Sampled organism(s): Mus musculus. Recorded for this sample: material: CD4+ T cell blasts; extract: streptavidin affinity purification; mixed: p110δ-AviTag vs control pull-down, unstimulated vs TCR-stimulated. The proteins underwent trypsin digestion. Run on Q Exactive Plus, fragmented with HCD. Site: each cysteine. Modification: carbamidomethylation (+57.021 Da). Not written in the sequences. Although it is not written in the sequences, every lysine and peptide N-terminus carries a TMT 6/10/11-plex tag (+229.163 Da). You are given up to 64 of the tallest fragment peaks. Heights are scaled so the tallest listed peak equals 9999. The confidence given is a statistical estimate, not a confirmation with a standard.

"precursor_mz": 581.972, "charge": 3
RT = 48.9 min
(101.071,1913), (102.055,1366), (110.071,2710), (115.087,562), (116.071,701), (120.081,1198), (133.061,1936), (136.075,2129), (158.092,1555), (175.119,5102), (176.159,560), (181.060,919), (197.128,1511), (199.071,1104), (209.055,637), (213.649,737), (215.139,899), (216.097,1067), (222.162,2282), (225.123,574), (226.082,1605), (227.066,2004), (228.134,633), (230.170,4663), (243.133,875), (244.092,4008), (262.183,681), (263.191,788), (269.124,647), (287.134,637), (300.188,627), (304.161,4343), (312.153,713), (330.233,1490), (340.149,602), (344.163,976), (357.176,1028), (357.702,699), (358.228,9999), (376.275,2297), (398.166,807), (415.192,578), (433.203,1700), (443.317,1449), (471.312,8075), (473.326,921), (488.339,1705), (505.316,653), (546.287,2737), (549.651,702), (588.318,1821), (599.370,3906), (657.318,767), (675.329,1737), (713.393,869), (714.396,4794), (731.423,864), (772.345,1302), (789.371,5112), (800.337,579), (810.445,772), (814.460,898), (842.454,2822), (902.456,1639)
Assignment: QIQDQLNELEER
Assignment confidence: very high
Also possible: nothing close
Chemical formula: C70[13C]4H123N20[15N]O27
Theoretical neutral mass: 1742.9002 Da
Intensity explained: 67%
Source protein: RNA polymerase-associated protein RTF1 homolog (Rtf1, A2AQ19)
Organism: Mus musculus
Neutral mass: 1742.894 Da
Stretches of unproven order: none
Peak assignments: 101.07 is imm(Q), 102.06 is imm(E), 158.09 is y1-NH3, 175.12 is y1, 215.14 is int(EL-CO), 216.10 is int(QD-CO), 225.12 is int(EL-H2O), 228.13 is int(LN), 230.17 is intact tag, 243.13 is int(EL), 244.09 is int(QD), 287.13 is y2-NH3, 304.16 is y2, 330.23 is a1, 357.18 is int(IQD), 358.23 is b1, 415.19 is y3-H2O, 433.20 is y3, 443.32 is a2, 471.31 is b2, 546.29 is y4, 599.37 is b3, 657.32 is y5-H2O, 675.33 is y5, 714.40 is b4, 772.35 is y6-NH3, 789.37 is y6, 814.46 is a5, 842.45 is b5, 902.46 is y7